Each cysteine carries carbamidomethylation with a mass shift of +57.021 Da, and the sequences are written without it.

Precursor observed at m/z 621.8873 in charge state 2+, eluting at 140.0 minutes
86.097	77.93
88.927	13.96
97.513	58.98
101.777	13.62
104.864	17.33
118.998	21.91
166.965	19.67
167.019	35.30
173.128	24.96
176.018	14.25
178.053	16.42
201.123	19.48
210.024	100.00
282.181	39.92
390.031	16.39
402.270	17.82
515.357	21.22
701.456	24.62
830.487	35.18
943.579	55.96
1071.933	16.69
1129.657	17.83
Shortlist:
1. ISVLESVIAALK - 99%
Molecular formula: C57H103N13O17; Theoretical neutral mass: 1241.7595 Da; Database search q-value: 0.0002; Observed mass: 1241.760 Da
Fragment ions:
| m/z | ion |
|---|---|
| 402.270 | y4 |
| 515.357 | y5 +I |
| 701.456 | y7 +SV |
| 830.487 | y8 +E |
| 943.579 | y9 +L |
| 201.123 | b2 +IS |
| 282.181 | b3-18 |
| 173.128 | a2 |
| 86.097 | Imm-L/I |

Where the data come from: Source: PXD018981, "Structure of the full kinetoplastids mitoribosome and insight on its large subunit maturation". Species listed for the study: Leishmania tarentolae and Trypanosoma cruzi cruzi. Proteins were cut into peptides with trypsin. The data come from Q Exactive.